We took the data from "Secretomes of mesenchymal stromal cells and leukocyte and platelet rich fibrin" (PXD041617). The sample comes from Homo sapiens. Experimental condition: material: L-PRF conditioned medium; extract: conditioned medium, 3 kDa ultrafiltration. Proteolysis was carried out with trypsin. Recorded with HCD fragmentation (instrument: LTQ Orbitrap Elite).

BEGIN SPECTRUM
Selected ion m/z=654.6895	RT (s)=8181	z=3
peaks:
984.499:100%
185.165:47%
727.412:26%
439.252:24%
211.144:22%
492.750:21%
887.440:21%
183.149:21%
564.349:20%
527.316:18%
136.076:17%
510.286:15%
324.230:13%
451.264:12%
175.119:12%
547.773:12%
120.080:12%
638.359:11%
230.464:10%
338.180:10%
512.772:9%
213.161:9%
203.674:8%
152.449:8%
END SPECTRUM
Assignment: VLPLLDAQQPC[Carbamidomethyl]YLLYR (0.99)
PTMs: carbamidomethylation on C11 | Chemical formula: C91H144N22O24S | Calculated monoisotopic mass: 1961.0445 Da | Intensity explained: 78% | Bond coverage: 8 of 15 | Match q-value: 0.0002 | Species: Homo sapiens | Measured neutral mass: 1961.047 Da | Termini: one end was not made by the enzyme | Residues whose order the peaks leave open: V1-L2, P3-Q9
Interpreted peaks: 136.076 = Y immonium, 175.119 = y1, 183.149 = internal-LP-CO, 185.165 = a2, 211.144 = internal-LP, 213.161 = b2, 324.230 = internal-LPL, 338.180 = y2, 439.252 = internal-PLLD, 451.264 = y3, 492.750 = y7++, 564.349 = y4, 727.412 = y5, 887.440 = y6, 984.499 = y7